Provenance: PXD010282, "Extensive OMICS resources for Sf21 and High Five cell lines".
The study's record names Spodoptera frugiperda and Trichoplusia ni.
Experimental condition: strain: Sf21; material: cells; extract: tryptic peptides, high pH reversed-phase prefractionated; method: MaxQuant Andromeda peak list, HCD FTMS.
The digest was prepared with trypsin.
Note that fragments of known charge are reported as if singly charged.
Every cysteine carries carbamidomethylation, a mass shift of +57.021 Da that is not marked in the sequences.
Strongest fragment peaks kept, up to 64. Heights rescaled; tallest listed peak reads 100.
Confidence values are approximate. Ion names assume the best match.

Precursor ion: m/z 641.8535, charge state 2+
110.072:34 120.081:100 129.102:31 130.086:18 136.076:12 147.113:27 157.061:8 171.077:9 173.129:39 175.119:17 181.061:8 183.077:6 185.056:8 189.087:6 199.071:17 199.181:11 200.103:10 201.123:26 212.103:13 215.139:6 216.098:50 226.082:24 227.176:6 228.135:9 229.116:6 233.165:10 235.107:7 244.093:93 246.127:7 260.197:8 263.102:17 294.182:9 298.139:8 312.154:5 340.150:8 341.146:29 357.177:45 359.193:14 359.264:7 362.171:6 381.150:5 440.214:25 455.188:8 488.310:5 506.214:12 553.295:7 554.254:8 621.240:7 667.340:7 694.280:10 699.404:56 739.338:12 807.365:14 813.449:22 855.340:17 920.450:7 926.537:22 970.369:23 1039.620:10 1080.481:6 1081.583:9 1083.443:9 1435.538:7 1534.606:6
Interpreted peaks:
129.102	y1-H2O
130.086	y1-NH3
147.113	y1
216.098	a2
226.082	b2-H2O
244.093	b2
260.197	y2
340.150	b3-NH3
341.146	int(PNE)
357.177	b3
359.264	y3
440.214	int(PNEV)
455.188	int(NPNE)
488.310	y4
553.295	int(PNEVL)
699.404	y6
813.449	y7
926.537	y8
1039.620	y9
Peptide candidates:
  NEILNPNEVLK, probability 0.99
Modified residues: none
Calculated monoisotopic mass: 1281.6929 Da
Precursor error: -0.3 ppm
Bond coverage: 8 of 10
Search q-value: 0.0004
Observed mass: 1281.692 Da
Residues the ladder does not order: N1-E2, P6-N7